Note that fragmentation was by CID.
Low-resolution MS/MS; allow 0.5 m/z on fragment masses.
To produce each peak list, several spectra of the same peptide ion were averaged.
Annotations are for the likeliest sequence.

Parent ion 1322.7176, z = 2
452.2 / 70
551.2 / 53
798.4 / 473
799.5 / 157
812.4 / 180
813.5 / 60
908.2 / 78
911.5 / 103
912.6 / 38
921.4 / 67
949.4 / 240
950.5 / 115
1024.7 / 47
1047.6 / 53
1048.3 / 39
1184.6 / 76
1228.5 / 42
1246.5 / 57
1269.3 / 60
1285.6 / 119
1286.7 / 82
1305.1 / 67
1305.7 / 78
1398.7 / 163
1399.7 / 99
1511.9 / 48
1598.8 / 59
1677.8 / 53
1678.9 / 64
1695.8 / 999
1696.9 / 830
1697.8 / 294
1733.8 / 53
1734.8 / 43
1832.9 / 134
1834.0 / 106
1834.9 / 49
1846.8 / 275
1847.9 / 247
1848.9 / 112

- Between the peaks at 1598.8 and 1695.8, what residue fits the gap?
  For a gap of 97.0, the match is proline (P), with residue mass 97.1.

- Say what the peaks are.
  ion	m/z
y(7)	798.4
y(8)	911.5
y(9)	1024.7
y(10)	1184.6
y(11)	1285.6
y(12)	1398.7
y(13)	1511.9
y(14)	1598.8
y(15)	1695.8
y(16)	1832.9
y(18)++	1047.6
b(5)	452.2
b(6)	551.2
b(8)	812.4
b(9)	949.4
b(12)	1246.5
b(16)	1733.8
b(17)	1846.8
y(15)-H2O	1677.8
y(15)-NH3	1678.9
b(12)-H2O	1228.5
a(9)	921.4
y(7) iso1	799.5
b(8) iso1	813.5
y(8) iso1	912.6
b(9) iso1	950.5
y(11) iso1	1286.7
y(12) iso1	1399.7
y(15) iso1	1696.9
b(16) iso1	1734.8
y(16) iso1	1834.0
b(17) iso1	1847.9

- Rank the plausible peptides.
  Q(pyro)GGLLVNFHPSILTC(cam)LLPQLTSPR (high)

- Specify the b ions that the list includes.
  b5, b6, b8, b9, b12, b16 and b17.

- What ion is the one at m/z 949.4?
  The signal at m/z 949.4 is annotated b(9): the first 9 residues (QGGLLVNFH), charge 1+.

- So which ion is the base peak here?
  m/z 1695.8 is identified as y(15), representing the last 15 residues (PSILTCLLPQLTSPR), charge 1+.